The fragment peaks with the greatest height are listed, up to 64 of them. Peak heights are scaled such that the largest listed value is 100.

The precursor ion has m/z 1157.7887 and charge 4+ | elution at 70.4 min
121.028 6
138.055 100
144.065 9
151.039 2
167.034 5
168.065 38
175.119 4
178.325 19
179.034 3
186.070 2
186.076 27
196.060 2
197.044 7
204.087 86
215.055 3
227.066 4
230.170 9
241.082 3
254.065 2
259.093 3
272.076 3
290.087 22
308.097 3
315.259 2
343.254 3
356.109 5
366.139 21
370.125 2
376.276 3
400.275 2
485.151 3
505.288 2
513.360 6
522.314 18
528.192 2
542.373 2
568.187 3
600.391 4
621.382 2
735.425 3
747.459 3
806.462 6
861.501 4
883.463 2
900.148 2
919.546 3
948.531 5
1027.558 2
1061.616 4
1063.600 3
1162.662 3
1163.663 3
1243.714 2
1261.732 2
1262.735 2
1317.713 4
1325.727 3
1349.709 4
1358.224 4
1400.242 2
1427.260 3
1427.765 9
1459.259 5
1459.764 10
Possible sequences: no confident match

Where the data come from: The sample analysed here came from Mus musculus. Sample conditions: strain: C57BL/6J; material: quadriceps muscle; extract: TiO2 phosphopeptide enrichment (acetyl-lysine flow-through); sex: male; mixed groups: young, aged, aged + Corylin, pooled reference. Digestion: trypsin. Spectra from Orbitrap Fusion Lumos.